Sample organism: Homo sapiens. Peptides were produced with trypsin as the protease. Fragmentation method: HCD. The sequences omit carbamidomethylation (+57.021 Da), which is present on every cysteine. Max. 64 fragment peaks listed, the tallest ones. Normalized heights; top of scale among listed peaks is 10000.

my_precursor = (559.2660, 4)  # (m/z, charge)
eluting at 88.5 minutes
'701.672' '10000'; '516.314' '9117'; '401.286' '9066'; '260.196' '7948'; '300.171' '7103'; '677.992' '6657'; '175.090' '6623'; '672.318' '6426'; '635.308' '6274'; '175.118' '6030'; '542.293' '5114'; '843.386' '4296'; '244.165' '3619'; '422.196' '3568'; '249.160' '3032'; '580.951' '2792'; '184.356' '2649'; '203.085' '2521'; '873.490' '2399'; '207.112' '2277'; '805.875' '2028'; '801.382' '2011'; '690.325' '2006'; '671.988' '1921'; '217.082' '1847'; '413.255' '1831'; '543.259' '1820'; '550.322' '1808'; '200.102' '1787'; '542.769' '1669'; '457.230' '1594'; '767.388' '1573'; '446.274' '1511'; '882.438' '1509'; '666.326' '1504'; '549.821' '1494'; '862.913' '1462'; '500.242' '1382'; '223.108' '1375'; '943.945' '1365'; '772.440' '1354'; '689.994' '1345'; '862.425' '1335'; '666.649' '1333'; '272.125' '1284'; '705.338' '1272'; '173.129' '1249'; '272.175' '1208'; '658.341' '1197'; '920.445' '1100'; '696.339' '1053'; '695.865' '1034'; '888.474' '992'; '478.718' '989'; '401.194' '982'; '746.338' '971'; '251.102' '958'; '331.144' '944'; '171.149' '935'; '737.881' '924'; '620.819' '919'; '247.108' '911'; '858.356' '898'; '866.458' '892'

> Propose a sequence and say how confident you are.
MAQYLEEERHMREENLR, probability 99%

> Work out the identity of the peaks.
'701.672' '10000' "y_16(3+)"; '516.314' '9117' "none"; '401.286' '9066' "none"; '260.196' '7948' "none"; '300.171' '7103' "none"; '677.992' '6657' "y_15(3+)"; '175.090' '6623' "a_2"; '672.318' '6426' "none"; '635.308' '6274' "y_14(3+)"; '175.118' '6030' "y_1"; '542.293' '5114' "none"; '843.386' '4296' "b_13-H2O(2+)"; '244.165' '3619' "none"; '422.196' '3568' "none"; '249.160' '3032' "none"; '580.951' '2792' "y_13(3+)"; '184.356' '2649' "none"; '203.085' '2521' "b_2"; '873.490' '2399' "none"; '207.112' '2277' "none"; '805.875' '2028' "y_12-NH3(2+)"; '801.382' '2011' "none"; '690.325' '2006' "none"; '671.988' '1921' "none"; '217.082' '1847' "none"; '413.255' '1831' "none"; '543.259' '1820' "y_12(3+)"; '550.322' '1808' "none"; '200.102' '1787' "none"; '542.769' '1669' "y_8(2+)"; '457.230' '1594' "y_10(3+)"; '767.388' '1573' "none"; '446.274' '1511' "none"; '882.438' '1509' "none"; '666.326' '1504' "none"; '549.821' '1494' "none"; '862.913' '1462' "none"; '500.242' '1382' "y_11(3+)"; '223.108' '1375' "none"; '943.945' '1365' "y_14-NH3(2+)"; '772.440' '1354' "none"; '689.994' '1345' "none"; '862.425' '1335' "none"; '666.649' '1333' "none"; '272.125' '1284' "none"; '705.338' '1272' "none"; '173.129' '1249' "none"; '272.175' '1208' "none"; '658.341' '1197' "none"; '920.445' '1100' "none"; '696.339' '1053' "none"; '695.865' '1034' "none"; '888.474' '992' "none"; '478.718' '989' "none"; '401.194' '982' "none"; '746.338' '971' "none"; '251.102' '958' "none"; '331.144' '944' "b_3"; '171.149' '935' "none"; '737.881' '924' "none"; '620.819' '919' "y_9(2+)"; '247.108' '911' "none"; '858.356' '898' "none"; '866.458' '892' "none"

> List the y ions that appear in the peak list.
y1, y8, y9, y10, y11, y12, y13, y14, y15 and y16.